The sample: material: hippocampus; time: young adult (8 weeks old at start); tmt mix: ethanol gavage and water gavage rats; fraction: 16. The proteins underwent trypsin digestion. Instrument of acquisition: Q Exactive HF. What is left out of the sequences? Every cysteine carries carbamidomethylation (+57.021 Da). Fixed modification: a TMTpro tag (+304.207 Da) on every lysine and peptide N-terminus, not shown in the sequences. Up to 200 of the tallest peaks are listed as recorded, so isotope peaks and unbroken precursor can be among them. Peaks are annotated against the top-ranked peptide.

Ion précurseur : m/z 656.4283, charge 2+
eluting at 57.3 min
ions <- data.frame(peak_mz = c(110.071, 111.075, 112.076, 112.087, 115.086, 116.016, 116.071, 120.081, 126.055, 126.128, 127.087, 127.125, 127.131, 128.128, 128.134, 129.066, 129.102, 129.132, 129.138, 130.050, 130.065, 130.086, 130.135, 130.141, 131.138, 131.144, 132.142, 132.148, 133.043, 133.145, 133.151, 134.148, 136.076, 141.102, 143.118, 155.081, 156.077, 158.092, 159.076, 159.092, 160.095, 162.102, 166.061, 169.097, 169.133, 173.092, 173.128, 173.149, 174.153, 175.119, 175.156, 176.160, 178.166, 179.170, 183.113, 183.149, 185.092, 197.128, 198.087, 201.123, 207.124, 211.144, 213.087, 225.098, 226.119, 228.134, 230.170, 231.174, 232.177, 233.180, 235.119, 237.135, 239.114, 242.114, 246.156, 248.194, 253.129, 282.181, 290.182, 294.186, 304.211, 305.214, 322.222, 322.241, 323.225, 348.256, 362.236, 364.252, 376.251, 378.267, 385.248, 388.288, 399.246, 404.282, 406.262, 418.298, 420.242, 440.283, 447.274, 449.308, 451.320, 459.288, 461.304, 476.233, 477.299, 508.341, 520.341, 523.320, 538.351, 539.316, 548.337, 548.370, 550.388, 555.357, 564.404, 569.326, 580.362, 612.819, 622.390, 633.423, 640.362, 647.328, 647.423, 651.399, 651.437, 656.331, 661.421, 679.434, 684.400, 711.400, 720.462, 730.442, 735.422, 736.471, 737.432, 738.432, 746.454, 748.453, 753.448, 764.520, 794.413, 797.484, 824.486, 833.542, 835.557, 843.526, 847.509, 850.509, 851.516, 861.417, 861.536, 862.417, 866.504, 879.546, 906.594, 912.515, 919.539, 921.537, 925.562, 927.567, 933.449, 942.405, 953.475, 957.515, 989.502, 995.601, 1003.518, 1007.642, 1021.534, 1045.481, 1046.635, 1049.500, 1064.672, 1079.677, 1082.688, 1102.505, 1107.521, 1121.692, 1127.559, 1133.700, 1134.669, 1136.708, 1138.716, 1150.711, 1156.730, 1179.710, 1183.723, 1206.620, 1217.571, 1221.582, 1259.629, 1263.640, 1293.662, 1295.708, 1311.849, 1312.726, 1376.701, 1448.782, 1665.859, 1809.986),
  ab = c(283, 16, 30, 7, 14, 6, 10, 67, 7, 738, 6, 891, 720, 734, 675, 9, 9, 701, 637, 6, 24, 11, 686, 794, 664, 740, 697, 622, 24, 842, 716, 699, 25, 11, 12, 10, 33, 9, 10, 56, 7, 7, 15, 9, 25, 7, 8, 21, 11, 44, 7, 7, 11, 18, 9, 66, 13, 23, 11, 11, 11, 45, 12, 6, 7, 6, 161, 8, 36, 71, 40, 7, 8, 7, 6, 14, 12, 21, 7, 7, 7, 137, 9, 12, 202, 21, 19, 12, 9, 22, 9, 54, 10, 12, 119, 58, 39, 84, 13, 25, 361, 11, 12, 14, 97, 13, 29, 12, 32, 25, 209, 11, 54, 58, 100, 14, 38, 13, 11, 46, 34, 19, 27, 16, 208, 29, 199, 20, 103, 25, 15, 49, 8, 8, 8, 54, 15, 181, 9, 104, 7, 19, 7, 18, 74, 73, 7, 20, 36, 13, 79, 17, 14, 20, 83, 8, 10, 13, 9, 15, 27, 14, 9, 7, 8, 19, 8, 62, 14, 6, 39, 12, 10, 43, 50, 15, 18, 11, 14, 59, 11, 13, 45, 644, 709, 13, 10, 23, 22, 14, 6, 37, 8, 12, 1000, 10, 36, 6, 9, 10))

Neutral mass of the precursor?
A neutral mass of 1310.842 Da follows from (m/z − 1.00728) × 2.

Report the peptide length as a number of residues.
The peptide has 7 residues.

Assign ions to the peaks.
451.320  y1 +K
564.404  y2 +L
651.437  y3 +S
764.520  y4 +L
835.557  y5 +A
906.594  y6 +A
406.262  b1 +T
477.299  b2 +A
548.337  b3 +A
661.421  b4 +L
748.453  b5 +S
861.536  b6 +L
633.423  y3-H2O
459.288  b2-H2O
730.442  b5-H2O
843.526  b6-H2O
378.267  a1
449.308  a2
520.341  a3
720.462  a5
833.542  a6
647.423  p-H2O(2+)
1311.849  p
305.214  tag ion
126.128  reporter ion
127.125  reporter ion
127.131  reporter ion
128.128  reporter ion
128.134  reporter ion
129.132  reporter ion
129.138  reporter ion
130.135  reporter ion
130.141  reporter ion
131.138  reporter ion
131.144  reporter ion
132.142  reporter ion
132.148  reporter ion
133.145  reporter ion
133.151  reporter ion
134.148  reporter ion

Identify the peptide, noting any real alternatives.
1. TAALSLK, 0.99

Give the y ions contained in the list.
y1, y2, y3, y4, y5 and y6.

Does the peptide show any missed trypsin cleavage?
It has none.